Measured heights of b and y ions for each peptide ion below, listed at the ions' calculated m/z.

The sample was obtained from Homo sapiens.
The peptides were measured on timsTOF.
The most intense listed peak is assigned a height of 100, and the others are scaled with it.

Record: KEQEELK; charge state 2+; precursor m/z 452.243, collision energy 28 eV
260.20	63	y2
386.20	49	b3
389.24	62	y3
515.25	100	b4
518.28	49	y4
644.29	53	b5
646.34	42	y5
757.37	57	b6
775.38	35	y6

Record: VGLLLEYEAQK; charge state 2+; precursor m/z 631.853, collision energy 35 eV
270.18	56	b3
346.21	100	y3
383.27	35	b4
638.31	50	y5
767.36	37	y6
788.46	23	b7
880.44	86	y7
993.53	51	y8
1163.63	54	y10

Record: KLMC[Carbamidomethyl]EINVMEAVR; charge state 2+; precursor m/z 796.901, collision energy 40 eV
242.19	98	b2
373.23	86	b3
605.31	24	y5
818.42	79	y7
931.50	100	y8
988.50	36	b8
1060.55	46	y9
1119.54	58	b9
1351.62	40	y11

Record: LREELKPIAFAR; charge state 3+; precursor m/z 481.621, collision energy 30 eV
337.70	20	y6^2+
393.22	29	y3
433.76	13	b7^2+
464.26	100	y4
528.28	69	b4
577.35	56	y5
641.36	24	b5
674.40	80	y6
769.46	50	b6
802.49	23	y7

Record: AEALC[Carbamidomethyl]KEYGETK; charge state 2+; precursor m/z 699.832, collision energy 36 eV
385.21	27	b4
434.22	40	y4
545.24	24	b5
673.33	47	b6
726.33	100	y6
854.43	50	y7
1014.46	43	y8
1022.46	11	b9
1127.54	63	y9
1151.50	59	b10

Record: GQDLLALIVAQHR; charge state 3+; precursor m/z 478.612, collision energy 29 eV
312.18	69	y2
362.22	35	y6^2+
414.20	79	b4
418.76	40	y7^2+
440.24	30	y3
510.82	100	y9^2+
511.27	89	y4
567.36	46	y10^2+
610.34	53	y5
723.43	58	y6
836.51	22	y7
907.55	61	y8

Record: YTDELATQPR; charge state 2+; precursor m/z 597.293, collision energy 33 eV
272.17	74	y2
380.15	80	b3
400.23	77	y3
501.28	82	y4
509.19	45	b4
572.32	97	y5
622.27	49	b5
685.40	77	y6
814.44	59	y7
929.47	100	y8
1030.52	22	y9

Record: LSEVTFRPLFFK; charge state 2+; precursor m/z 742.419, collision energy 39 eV
294.18	100	y2
330.17	38	b3
429.23	73	b4
441.25	55	y3
530.28	47	b5
554.33	56	y4
651.39	51	y5
807.49	32	y6
833.45	52	b7
954.56	21	y7
1043.59	40	b9
1055.60	29	y8
1154.67	23	y9
1190.66	28	b10
1283.71	7	y10
1337.73	22	b11
1370.75	6	y11

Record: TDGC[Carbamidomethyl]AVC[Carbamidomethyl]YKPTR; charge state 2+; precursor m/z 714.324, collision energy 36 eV
276.17	56	y2
373.22	89	y3
434.13	61	b4
604.24	19	b6
664.38	53	y5
764.27	74	b7
824.41	100	y6
923.48	43	y7
994.51	70	y8
1055.43	52	b9
1154.54	58	y9
1211.57	20	y10

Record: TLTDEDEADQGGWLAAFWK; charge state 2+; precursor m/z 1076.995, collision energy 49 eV
215.14	79	b2
333.19	98	y2
431.21	50	b4
480.26	100	y3
551.30	70	y4
560.26	49	b5
622.33	97	y5
675.28	83	b6
735.42	67	y6
804.33	37	b7
875.36	9	b8
921.50	37	y7
978.52	43	y8
990.39	43	b9
1035.54	76	y9
1118.45	80	b10
1163.60	48	y10
1175.47	39	b11
1278.63	57	y11
1349.66	22	y12
1478.71	20	y13
1531.65	8	b14

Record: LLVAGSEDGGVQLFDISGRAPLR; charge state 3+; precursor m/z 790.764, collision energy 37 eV
227.18	48	b2
456.29	32	y4
785.40	73	b8
915.48	53	y17^2+
958.00	99	b19^2+
958.99	22	y18^2+
993.52	66	b20^2+
1072.56	100	y21^2+
1129.10	45	y22^2+

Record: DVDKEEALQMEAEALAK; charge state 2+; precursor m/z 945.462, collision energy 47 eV
402.27	52	y4
587.27	100	b5
716.31	43	b6
787.35	80	b7
862.43	34	y8
900.43	59	b8
990.49	10	y9
1159.53	24	b10
1432.70	60	y13

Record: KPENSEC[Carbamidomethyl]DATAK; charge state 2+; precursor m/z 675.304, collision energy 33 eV
226.15	100	b2
665.29	66	y6
685.32	51	b6
995.41	45	y9
1031.41	22	b9
1124.45	22	y10
1203.49	75	b11
1221.51	70	y11

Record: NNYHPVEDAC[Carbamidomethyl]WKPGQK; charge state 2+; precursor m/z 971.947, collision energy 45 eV
332.19	80	y3
392.16	73	b3
429.25	45	y4
529.22	100	b4
557.34	55	y5
626.27	48	b5
854.38	83	b7
974.49	9	y8
1414.68	64	y12